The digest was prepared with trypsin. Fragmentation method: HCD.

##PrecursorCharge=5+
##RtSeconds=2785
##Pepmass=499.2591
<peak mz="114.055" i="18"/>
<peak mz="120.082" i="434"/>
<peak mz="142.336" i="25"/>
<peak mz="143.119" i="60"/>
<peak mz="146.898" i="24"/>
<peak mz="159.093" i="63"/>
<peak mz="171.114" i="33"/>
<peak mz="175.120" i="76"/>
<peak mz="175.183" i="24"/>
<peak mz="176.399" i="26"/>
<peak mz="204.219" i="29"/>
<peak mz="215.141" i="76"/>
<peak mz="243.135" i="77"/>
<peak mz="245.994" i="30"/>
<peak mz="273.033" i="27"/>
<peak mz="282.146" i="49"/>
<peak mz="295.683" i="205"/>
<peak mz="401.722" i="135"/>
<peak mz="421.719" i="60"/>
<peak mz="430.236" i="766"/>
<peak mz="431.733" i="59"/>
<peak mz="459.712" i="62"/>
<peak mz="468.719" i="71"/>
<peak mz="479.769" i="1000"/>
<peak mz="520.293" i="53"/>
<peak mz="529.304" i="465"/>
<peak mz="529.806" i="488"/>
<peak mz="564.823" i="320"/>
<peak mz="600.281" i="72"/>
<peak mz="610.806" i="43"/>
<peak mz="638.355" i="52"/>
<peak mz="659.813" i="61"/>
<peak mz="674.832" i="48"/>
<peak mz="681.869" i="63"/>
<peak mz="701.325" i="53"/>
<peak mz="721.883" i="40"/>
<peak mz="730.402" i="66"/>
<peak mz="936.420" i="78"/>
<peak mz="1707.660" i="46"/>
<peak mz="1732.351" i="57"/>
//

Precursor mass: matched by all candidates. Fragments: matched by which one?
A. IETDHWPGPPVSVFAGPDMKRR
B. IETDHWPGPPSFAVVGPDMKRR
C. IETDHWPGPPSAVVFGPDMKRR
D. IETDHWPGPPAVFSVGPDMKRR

The answer is B, IETDHWPGPPSFAVVGPDMKRR. Count the b and y ions that match: 9 for A, 13 for B, 10 for C and 10 for D.

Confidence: 0.99
Annotation: y1 (175.120), y4++ (295.683), y6++ (401.722), y7++ (430.236), y8++ (479.769), y9++ (529.304), y10++ (564.823), y11++ (638.355), y12++ (681.869), y13++ (730.402), b2 (243.135), b8 (936.420), b8++ (468.719), y7-NH3++ (421.719), y9-H2O++ (520.293), y13-NH3++ (721.883), b8-H2O++ (459.712), b11-H2O++ (600.281), a2 (215.141), int. AV-CO (143.119), int. AV (171.114), int. PPS (282.146), Imm-F (120.082), Imm-W (159.093), y9++ 13C (529.806)